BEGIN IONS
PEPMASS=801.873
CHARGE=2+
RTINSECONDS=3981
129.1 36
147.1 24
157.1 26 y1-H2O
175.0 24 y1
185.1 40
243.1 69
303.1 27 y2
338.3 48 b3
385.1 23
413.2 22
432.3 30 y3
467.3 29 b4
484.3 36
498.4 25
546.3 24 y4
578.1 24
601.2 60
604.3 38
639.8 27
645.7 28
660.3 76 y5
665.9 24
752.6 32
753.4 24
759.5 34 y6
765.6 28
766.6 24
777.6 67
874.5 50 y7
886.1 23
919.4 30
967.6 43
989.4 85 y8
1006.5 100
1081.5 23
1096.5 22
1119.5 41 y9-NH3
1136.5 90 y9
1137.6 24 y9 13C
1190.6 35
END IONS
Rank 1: [-17.0265]-QLLEFDDVNNEQR
Match confidence: secure
Mods: cyclisation to pyroglutamate on the N-terminus
Formula: C68H103N19O26
Theoretical neutral mass: 1601.7322 Da
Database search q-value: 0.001
Observed mass: 1601.731 Da
Order not fixed by the main ion series: Q1-L3

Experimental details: Protein cleavage by trypsin. MS instrument: Orbitrap Fusion | fragmentation: HCD. Fragment tolerance: 0.5 m/z.